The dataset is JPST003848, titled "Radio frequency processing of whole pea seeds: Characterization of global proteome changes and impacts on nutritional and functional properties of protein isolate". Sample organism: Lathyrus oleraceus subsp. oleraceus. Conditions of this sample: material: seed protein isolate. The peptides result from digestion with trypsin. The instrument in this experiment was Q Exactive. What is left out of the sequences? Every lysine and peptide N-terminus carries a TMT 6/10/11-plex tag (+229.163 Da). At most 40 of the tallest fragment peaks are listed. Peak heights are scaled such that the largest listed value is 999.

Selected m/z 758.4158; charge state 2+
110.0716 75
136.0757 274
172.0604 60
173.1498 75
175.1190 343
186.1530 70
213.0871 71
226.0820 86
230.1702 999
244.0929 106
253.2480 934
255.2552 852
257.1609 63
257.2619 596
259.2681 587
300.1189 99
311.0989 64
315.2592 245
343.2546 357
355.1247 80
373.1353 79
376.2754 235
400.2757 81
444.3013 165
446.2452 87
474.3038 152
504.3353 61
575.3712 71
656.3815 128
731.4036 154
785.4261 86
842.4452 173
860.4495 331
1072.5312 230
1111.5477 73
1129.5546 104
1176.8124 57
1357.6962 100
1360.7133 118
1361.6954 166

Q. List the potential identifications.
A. LTPDEGAESIVR (99%)

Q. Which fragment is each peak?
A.
m/z 175.1190: y1
m/z 230.1702: intact tag
m/z 257.1609: y2-NH3
m/z 315.2592: a1
m/z 343.2546: b1
m/z 373.1353: internal-DEGA
m/z 444.3013: b2
m/z 474.3038: y4
m/z 656.3815: b4
m/z 731.4036: y7
m/z 785.4261: b5
m/z 842.4452: b6
m/z 860.4495: y8
m/z 1072.5312: y10
m/z 1111.5477: b9-H2O
m/z 1129.5546: b9

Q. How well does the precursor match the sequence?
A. The error is +1.8 ppm relative to the theoretical m/z of 758.4144.